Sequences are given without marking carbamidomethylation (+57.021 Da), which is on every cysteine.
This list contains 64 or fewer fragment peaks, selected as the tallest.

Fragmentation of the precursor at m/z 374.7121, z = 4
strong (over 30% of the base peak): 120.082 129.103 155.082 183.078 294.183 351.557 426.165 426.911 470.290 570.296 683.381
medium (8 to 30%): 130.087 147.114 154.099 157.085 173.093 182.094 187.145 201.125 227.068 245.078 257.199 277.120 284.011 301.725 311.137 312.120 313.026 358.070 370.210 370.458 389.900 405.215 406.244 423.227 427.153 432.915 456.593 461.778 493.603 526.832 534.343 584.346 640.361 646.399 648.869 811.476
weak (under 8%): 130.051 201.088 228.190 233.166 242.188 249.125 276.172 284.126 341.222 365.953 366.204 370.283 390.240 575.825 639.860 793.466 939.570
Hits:
#1 QAEDIKKIFEFK (very high, 99%)
Calculated mass: 1494.8082 Da
Organism: Homo sapiens
Observed mass: 1494.819 Da
Order taken from the database: none
Peaks accounted for:
147.114 y1
294.183 y2
423.227 y3
570.296 y4
683.381 y5
811.476 y6
406.244 y6²⁺
939.570 y7
470.290 y7²⁺
526.832 y8²⁺
351.557 y8³⁺
584.346 y9²⁺
389.900 y9³⁺
648.869 y10²⁺
432.915 y10³⁺
456.593 y11³⁺
129.103 y1-H2O
130.087 y1-NH3
276.172 y2-H2O
405.215 y3-H2O
793.466 y6-H2O
461.778 y7-NH3²⁺
639.860 y10-H2O²⁺
182.094 b2-H2O
183.078 b2-NH3
311.137 b3-H2O
312.120 b3-NH3
426.165 b4-H2O
427.153 b4-NH3
370.210 precursor-H2O⁴⁺
370.458 precursor-NH3⁴⁺
173.093 internal AE-CO
201.088 internal AE
227.068 internal ED-H2O
242.188 internal IK
245.078 internal ED
249.125 internal FE-CO
257.199 internal KK
277.120 internal FE
370.283 internal IKK
120.082 immonium F
640.361 y10-H2O²⁺ 13C

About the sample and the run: Sample origin: Homo sapiens. The protein sample was treated with trypsin for digestion. The experiment used HCD for fragmentation.